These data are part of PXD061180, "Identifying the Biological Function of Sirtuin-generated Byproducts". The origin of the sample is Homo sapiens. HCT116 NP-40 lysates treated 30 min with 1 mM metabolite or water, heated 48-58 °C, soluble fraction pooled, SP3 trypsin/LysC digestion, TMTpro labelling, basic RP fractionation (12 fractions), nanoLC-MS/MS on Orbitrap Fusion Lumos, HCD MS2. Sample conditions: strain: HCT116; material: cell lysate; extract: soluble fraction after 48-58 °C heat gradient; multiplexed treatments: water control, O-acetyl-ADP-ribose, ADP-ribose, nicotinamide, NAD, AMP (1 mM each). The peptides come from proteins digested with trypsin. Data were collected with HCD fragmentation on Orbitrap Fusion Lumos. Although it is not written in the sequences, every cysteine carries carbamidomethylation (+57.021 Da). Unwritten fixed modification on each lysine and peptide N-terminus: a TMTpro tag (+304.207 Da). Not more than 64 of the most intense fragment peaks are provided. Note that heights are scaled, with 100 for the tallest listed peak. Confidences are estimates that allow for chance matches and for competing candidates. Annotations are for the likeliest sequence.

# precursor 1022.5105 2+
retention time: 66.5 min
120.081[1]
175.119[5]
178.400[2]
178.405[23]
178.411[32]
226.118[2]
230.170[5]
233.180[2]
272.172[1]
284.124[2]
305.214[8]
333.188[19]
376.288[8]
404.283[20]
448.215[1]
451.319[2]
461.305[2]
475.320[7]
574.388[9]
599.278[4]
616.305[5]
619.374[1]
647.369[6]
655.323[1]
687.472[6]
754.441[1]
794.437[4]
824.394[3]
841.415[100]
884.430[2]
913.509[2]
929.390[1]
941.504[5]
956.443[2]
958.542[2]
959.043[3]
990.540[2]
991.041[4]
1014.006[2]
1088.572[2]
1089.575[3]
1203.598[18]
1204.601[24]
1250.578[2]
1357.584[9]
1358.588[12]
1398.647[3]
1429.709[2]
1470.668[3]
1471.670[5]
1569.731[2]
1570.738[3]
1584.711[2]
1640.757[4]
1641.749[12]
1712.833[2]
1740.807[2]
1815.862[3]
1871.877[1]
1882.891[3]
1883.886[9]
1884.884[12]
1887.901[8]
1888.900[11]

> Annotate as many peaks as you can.
y(8): 841.415
b(8) isotope: 1204.601
b(1): 404.283
y(3): 333.188
b(8): 1203.598
intact tag: 305.214
a(1): 376.288
b(4): 647.369
y(6): 616.305
y(1): 175.119
b(6): 941.504
b(5): 794.437
y(6)-NH3: 599.278
y(8)-NH3: 824.394
b(7) isotope: 1089.575
b(2): 461.305
b(7): 1088.572
int(PQ): 226.118
a(6): 913.509
int(PAD): 284.124
y(9): 956.443
y(11): 1250.578
a(4): 619.374
imm F: 120.081
y(4): 448.215

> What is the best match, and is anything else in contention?
VGGEFFFDPQPADASR
Conf.: very high, 99%